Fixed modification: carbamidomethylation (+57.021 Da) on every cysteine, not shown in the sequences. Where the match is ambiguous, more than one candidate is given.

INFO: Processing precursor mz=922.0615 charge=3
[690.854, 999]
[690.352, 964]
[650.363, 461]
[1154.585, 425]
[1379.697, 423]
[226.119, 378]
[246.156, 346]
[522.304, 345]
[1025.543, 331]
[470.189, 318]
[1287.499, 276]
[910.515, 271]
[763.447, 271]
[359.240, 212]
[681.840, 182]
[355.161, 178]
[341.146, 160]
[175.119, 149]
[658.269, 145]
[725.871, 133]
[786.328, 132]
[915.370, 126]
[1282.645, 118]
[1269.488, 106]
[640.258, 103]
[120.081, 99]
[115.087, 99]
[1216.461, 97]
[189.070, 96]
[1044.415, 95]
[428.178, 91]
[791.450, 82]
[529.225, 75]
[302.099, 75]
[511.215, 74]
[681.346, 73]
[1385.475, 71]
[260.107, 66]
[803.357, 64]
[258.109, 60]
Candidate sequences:
1. AAS(+79.97)ESTEQEEGDAPQEDFIQYIAR 0.50
2. AASES(+79.97)TEQEEGDAPQEDFIQYIAR 0.35
3. AASEST(+79.97)EQEEGDAPQEDFIQYIAR 0.10
Localization is not certain.
Protein: Voltage-dependent calcium channel beta subunit-associated regulatory protein (CBARP, Q8N350) | Protein positions: 339-362 | Measured neutral mass: 2763.163 Da
Labelled peaks (first sequence):
[690.854, 999] = y11²⁺+i
[690.352, 964] = y11²⁺
[650.363, 461] = y5
[1154.585, 425] = y9
[1379.697, 423] = y11
[226.119, 378] = int(PQ)
[246.156, 346] = y2
[522.304, 345] = y4
[1025.543, 331] = y8
[470.189, 318] = int(PQED)
[1287.499, 276] = b13-H3PO4
[910.515, 271] = y7
[763.447, 271] = y6
[359.240, 212] = y3
[681.840, 182] = y11-NH3²⁺
[355.161, 178] = int(PQE)
[341.146, 160] = b4-H3PO4
[175.119, 149] = y1
[658.269, 145] = b7-H3PO4
[725.871, 133] = y12²⁺
[786.328, 132] = b8-H3PO4
[915.370, 126] = b9-H3PO4
[1282.645, 118] = y10
[1269.488, 106] = n/a
[640.258, 103] = n/a
[120.081, 99] = imm. F
[115.087, 99] = a2
[1216.461, 97] = b12-H3PO4
[189.070, 96] = n/a
[1044.415, 95] = b10-H3PO4
[428.178, 91] = b5-H3PO4
[791.450, 82] = n/a
[529.225, 75] = b6-H3PO4
[302.099, 75] = int(EGD)
[511.215, 74] = n/a
[681.346, 73] = y11-H2O²⁺
[1385.475, 71] = b13
[260.107, 66] = n/a
[803.357, 64] = n/a
[258.109, 60] = int(EQ)

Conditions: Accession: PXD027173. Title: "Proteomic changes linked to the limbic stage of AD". Taxonomy: Homo sapiens. Conditions of this sample: material: brain tissue, entorhinal cortex; clinical group: Alzheimer's disease (Braak stage III-IV); extract: Fe(III)-IMAC phosphopeptide enrichment. Digestion was done with trypsin. MS instrument: Q Exactive HF | fragmentation: HCD.